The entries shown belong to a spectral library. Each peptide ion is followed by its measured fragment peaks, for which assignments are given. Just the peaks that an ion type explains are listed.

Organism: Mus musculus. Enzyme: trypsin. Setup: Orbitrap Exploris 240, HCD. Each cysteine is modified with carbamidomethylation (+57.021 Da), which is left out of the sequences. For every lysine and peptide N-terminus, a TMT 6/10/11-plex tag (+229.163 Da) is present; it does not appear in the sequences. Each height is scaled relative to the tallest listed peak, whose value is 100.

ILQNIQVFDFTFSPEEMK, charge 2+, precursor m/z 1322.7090
```
120.081 / 9 "imm. F"
199.107 / 3 "PE-CO internal"
227.102 / 4 "PE internal"
230.170 / 100 "whole tag"
242.150 / 5 "LQ internal"
243.108 / 4 "QN internal"
315.259 / 40 "a1"
343.254 / 66 "b1"
356.145 / 6 "PEE internal"
356.193 / 14 "LQN internal"
376.275 / 40 "y1"
428.343 / 8 "a2"
456.337 / 49 "b2"
469.275 / 4 "LQNI internal"
507.315 / 34 "y2"
556.401 / 12 "a3"
584.396 / 51 "b3"
618.350 / 4 "y3-H2O"
636.358 / 32 "y3"
670.445 / 14 "a4"
698.438 / 93 "b4"
765.401 / 3 "y4"
783.527 / 25 "a5"
811.523 / 52 "b5"
844.442 / 4 "y5-H2O"
862.453 / 86 "y5"
911.588 / 10 "a6"
922.556 / 5 "b6-NH3"
939.581 / 69 "b6"
949.485 / 38 "y6"
1010.655 / 6 "a7"
1038.650 / 28 "b7"
1096.552 / 14 "y7"
1185.723 / 10 "b8"
1197.603 / 15 "y8"
1300.743 / 21 "b9"
1314.199 / 4 "p-NH3^2+"
1344.669 / 20 "y9"
1447.801 / 3 "b10"
1459.698 / 10 "y10"
1548.858 / 4 "b11"
1606.763 / 16 "y11"
1678.908 / 3 "b12-NH3"
1705.833 / 4 "y12"
1816.871 / 3 "y13-NH3"
1833.892 / 3 "y13"
1834.895 / 5 "y13 13C"
```
Assignment confidence: 99%